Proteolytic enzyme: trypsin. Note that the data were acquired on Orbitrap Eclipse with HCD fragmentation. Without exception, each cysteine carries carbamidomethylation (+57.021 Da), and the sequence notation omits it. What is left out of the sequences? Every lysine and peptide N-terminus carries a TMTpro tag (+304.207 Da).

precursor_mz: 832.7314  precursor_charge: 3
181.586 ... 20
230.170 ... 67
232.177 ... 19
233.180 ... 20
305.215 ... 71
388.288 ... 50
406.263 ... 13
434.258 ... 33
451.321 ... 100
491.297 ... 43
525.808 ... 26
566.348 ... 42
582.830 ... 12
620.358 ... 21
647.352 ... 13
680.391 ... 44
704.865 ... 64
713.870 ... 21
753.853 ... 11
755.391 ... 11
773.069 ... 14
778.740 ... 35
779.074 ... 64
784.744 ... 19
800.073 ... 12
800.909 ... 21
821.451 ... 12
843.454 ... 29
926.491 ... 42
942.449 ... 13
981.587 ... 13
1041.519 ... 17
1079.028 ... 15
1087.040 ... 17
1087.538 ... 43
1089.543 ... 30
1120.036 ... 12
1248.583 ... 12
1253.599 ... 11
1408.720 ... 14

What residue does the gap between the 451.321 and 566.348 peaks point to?
A residue mass of 115.027, that of aspartate (D), matches the observed gap of 115.027.

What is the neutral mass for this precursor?
With 1.00728 as the proton mass, (m/z − 1.00728) × 3 = 2495.172 Da.

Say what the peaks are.
305.215: intact tag | 406.263: a1 | 434.258: b1 | 451.321: y1 | 491.297: b3 2+ | 525.808: b4-H3PO4 2+ | 566.348: y2 | 582.830: b5-H3PO4 2+ | 647.352: b6-H3PO4 2+ | 680.391: y3 | 704.865: b7-H3PO4 2+ | 753.853: b7 2+ | 800.073: p-H3PO4 3+ | 843.454: y4 | 926.491: y5-CH4SO | 981.587: b3 | 1041.519: y6-CH4SO | 1408.720: b7-H3PO4

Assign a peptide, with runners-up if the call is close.
EKDS(ph)NEDM(ox)YNDK 0.99

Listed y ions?
y1, y2, y3 and y4.